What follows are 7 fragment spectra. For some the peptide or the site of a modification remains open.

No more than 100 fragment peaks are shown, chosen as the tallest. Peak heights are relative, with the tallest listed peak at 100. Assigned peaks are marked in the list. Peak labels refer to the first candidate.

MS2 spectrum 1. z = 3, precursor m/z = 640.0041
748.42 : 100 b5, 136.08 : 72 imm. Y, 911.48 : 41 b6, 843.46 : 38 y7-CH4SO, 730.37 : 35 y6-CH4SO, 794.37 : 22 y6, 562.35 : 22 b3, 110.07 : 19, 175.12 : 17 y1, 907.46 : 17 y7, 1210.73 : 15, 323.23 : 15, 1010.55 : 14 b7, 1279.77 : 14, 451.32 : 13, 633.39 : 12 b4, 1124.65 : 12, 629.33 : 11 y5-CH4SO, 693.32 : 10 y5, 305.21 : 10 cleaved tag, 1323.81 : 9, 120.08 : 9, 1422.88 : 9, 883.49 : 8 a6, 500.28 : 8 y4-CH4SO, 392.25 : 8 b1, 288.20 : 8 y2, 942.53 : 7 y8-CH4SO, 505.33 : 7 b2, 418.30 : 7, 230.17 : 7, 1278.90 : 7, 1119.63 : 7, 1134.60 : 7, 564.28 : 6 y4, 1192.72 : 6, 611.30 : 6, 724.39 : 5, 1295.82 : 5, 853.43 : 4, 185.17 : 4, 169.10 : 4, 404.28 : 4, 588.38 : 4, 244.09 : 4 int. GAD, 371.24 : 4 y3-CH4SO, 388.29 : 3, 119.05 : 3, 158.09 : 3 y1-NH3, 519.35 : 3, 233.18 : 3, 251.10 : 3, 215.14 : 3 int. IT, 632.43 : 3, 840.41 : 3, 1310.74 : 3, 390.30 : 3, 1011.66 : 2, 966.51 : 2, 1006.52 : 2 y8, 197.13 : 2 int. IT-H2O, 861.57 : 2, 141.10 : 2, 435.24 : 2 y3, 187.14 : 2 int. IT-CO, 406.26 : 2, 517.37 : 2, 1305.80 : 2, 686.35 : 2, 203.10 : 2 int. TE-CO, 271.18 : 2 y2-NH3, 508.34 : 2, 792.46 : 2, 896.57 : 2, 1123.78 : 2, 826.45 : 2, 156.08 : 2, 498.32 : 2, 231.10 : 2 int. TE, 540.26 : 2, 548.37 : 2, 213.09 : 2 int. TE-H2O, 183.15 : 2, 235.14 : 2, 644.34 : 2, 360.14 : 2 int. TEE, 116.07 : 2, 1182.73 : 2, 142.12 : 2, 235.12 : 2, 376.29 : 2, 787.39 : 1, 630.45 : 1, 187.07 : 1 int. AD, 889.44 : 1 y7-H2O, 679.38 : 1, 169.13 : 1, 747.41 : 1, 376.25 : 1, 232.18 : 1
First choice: (+304.21)-SLGADYVITEEM(+15.99)LR at M+1
Chance of being right: 0.99
Modified residues: a TMTpro tag on the N-terminus and oxidation on M12 | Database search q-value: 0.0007 | Observed mass: 1916.990 Da (M+1 peak)

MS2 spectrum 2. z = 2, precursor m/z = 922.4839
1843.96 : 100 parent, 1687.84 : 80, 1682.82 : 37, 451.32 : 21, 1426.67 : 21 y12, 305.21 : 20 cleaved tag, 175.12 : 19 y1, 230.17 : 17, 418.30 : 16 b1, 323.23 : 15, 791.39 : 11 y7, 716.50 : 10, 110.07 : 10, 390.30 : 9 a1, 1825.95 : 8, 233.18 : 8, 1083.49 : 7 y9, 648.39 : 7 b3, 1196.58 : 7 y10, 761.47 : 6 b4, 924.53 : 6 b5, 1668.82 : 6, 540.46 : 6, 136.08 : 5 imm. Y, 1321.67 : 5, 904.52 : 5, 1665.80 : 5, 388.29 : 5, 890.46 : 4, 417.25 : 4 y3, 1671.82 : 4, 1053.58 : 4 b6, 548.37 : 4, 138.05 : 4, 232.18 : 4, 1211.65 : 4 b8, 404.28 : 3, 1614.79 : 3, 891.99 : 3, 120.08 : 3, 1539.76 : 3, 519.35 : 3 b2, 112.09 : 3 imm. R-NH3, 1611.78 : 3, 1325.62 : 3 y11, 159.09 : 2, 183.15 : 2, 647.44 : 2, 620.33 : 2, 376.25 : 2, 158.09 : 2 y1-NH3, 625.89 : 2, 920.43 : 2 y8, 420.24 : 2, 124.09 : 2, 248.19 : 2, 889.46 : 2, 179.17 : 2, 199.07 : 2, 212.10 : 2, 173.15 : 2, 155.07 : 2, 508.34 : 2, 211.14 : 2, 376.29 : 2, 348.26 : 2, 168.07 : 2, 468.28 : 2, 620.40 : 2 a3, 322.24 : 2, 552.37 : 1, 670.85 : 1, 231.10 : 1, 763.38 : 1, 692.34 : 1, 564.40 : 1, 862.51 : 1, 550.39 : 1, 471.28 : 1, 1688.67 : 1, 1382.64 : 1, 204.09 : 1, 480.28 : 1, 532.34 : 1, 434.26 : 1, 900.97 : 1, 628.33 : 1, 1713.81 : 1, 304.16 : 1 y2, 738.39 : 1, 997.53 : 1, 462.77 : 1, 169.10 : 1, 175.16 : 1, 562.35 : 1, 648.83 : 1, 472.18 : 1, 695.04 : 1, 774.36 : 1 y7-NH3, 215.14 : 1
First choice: (+304.21)-ITEIYEGTSEIQ(+0.98)R
Chance of being right: 0.99
Modified residues: a TMTpro tag on the N-terminus and deamidation on Q12 | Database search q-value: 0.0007 | Observed mass: 1842.953 Da

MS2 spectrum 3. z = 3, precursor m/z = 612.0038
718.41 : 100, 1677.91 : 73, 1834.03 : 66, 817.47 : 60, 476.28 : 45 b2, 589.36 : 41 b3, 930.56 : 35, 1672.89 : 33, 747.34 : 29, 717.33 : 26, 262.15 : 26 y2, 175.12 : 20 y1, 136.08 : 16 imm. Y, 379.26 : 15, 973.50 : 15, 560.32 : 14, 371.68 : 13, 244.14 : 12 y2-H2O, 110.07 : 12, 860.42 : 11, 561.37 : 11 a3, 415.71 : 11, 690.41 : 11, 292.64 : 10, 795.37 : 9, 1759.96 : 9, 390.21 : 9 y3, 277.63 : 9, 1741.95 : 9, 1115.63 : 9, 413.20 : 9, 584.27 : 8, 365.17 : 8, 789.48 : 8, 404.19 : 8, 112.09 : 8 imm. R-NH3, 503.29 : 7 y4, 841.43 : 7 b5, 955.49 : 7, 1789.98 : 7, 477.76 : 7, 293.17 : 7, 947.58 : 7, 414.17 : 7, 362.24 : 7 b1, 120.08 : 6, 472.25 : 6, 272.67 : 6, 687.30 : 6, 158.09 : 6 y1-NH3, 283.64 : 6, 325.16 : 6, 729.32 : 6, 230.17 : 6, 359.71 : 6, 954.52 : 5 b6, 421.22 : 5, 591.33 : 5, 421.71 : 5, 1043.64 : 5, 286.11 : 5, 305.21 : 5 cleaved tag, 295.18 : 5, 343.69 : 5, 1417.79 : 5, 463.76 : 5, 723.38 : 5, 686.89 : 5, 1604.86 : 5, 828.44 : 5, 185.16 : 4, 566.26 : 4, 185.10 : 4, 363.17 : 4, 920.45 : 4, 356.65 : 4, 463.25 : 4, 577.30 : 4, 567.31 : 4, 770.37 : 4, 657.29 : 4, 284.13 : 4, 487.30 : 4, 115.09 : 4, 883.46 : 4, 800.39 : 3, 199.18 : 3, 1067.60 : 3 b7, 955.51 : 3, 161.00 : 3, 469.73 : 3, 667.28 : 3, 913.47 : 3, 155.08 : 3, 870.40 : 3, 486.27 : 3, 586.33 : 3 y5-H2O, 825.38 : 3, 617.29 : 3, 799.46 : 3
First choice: (+304.21)-GNLEVLLYTIQSR with an aluminium ion in place of three protons (+23.958 Da); the site is not settled
Chance of being right: 0.90
Observed mass: 1832.990 Da

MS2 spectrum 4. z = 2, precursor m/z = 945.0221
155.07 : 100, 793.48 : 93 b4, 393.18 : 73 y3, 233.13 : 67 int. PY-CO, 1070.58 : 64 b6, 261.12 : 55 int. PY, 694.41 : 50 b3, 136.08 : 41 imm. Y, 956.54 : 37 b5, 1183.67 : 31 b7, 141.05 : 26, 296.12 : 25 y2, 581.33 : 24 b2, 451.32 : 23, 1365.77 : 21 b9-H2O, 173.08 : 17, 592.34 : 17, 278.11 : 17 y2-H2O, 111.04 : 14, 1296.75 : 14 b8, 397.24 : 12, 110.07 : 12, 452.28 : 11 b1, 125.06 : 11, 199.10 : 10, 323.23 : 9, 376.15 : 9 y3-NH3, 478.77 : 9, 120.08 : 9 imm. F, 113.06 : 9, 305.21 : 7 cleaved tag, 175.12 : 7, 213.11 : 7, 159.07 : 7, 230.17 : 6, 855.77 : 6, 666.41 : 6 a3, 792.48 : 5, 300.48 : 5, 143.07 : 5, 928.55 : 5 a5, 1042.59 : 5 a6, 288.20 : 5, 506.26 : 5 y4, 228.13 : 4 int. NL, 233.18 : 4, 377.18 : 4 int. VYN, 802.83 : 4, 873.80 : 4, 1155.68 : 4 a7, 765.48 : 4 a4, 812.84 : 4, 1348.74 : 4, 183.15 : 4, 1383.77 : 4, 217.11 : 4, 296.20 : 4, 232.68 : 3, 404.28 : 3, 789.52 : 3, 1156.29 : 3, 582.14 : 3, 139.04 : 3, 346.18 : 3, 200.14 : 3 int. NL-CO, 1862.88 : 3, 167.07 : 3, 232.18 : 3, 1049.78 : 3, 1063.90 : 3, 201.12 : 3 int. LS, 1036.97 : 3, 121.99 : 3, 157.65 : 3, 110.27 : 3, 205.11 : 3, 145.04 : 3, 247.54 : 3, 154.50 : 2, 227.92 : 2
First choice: (+304.21)-FEIVYNLLSLPYN
Chance of being right: 0.99
Modified residues: a TMTpro tag on the N-terminus | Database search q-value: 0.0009 | Observed mass: 1888.030 Da

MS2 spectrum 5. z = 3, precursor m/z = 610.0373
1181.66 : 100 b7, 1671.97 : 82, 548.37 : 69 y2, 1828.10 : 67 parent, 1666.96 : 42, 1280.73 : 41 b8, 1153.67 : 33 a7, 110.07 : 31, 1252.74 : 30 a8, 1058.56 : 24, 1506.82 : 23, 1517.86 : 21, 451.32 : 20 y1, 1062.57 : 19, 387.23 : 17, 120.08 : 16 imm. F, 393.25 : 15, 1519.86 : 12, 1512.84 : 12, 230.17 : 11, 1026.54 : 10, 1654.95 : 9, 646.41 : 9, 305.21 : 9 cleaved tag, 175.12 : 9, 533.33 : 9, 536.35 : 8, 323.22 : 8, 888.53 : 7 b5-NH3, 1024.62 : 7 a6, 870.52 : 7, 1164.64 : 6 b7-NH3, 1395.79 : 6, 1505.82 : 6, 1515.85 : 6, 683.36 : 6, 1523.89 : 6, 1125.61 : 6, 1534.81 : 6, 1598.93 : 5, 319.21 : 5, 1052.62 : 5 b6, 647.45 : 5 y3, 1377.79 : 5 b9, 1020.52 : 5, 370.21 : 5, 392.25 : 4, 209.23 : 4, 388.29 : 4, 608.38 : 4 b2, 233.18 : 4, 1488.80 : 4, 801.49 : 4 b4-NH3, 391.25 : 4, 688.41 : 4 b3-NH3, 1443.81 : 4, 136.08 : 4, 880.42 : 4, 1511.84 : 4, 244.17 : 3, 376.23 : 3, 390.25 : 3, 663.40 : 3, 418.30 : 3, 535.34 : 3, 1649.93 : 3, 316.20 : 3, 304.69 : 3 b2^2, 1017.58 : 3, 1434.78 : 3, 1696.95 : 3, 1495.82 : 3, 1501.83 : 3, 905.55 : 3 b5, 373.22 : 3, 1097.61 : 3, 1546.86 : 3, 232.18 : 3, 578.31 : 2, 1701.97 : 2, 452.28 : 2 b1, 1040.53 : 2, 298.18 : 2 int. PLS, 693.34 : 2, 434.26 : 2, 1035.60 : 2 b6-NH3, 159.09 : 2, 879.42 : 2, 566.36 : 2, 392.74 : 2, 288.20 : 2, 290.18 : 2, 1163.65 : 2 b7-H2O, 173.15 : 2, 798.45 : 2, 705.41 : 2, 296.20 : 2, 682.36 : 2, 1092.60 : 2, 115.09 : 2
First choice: (+304.21)-FRPLSFEVPK(+304.21)
Chance of being right: 0.99
Modified residues: a TMTpro tag on the N-terminus and a TMTpro tag on K10 | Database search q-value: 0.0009 | Observed mass: 1827.090 Da

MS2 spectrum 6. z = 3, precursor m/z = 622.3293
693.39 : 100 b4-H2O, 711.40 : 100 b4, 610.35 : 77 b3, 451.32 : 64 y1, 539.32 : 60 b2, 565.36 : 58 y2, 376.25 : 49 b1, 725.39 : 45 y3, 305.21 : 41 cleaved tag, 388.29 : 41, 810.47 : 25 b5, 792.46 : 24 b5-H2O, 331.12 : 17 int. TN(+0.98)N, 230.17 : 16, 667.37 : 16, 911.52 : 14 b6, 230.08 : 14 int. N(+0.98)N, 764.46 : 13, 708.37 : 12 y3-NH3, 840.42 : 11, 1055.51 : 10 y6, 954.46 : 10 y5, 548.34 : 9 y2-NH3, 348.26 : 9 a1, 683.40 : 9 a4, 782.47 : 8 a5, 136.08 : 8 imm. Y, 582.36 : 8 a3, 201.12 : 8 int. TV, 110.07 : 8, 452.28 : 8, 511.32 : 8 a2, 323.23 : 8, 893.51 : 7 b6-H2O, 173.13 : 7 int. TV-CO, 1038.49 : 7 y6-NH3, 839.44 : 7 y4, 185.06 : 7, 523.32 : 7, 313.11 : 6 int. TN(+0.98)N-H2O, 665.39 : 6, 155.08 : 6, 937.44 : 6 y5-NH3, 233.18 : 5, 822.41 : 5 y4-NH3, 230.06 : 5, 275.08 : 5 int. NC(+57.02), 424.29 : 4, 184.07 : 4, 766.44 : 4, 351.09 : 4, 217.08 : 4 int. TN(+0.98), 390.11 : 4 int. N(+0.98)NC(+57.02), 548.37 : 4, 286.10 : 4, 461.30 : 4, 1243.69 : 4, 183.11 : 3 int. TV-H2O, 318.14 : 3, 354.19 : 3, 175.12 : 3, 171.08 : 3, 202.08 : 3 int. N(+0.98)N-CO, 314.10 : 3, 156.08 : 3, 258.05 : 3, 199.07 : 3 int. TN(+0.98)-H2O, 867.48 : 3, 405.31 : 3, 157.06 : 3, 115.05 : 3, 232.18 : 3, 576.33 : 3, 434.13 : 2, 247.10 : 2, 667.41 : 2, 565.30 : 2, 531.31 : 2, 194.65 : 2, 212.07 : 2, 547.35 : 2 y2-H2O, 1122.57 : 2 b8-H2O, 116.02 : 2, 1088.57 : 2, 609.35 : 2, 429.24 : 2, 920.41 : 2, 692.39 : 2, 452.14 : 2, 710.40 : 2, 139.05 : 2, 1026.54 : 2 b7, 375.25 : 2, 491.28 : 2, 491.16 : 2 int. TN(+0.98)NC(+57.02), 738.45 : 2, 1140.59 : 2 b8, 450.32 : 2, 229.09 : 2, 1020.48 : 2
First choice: (+304.21)-AYATVTN(+0.98)NC(+57.02)NK(+304.21)
Chance of being right: 0.70
Lower-ranked matches: (+304.21)-AYATVTNN(+0.98)C(+57.02)NK(+304.21) (confidence 0.25)
Same sequence; the site is what is uncertain.
Observed mass: 1863.966 Da

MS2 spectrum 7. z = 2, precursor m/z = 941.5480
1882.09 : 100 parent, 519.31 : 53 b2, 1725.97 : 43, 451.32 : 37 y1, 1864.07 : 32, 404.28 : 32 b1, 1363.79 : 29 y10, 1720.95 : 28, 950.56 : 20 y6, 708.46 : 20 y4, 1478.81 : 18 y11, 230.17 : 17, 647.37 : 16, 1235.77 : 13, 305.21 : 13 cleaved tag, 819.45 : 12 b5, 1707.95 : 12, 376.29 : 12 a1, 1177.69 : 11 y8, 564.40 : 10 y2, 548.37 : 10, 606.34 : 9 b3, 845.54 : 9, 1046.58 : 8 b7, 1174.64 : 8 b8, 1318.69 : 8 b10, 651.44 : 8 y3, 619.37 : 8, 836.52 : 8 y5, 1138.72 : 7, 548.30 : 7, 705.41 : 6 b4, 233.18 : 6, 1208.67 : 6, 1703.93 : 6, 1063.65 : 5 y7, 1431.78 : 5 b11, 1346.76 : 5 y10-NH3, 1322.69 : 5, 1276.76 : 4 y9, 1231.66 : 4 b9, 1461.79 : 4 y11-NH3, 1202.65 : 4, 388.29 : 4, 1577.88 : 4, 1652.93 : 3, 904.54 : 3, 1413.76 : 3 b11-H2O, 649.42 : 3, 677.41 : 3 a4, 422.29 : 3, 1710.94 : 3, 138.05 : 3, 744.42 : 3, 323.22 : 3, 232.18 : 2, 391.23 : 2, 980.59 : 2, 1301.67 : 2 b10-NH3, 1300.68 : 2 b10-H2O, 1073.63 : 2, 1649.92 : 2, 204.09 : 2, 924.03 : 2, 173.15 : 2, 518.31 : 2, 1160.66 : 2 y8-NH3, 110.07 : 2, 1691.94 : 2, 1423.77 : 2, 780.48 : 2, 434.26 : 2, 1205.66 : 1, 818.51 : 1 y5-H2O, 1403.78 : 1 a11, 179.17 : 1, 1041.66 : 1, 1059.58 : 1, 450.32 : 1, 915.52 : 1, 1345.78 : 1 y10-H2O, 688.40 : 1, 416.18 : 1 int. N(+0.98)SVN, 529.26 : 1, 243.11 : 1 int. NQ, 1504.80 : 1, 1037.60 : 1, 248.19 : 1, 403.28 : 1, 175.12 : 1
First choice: (+304.21)-VN(+0.98)SVNINQGSIK(+304.21)
Chance of being right: 0.99
Modified residues: a TMTpro tag on the N-terminus, deamidation on N2 and a TMTpro tag on K12 | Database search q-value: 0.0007 | Observed mass: 1881.081 Da

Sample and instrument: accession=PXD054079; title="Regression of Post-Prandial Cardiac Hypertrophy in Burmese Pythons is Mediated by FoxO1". The sample was taken from Python bivittatus. Cleaved with trypsin. Instrument | Q Exactive HF-X. Fragments with a clear isotope pattern were recalculated as singly charged ions.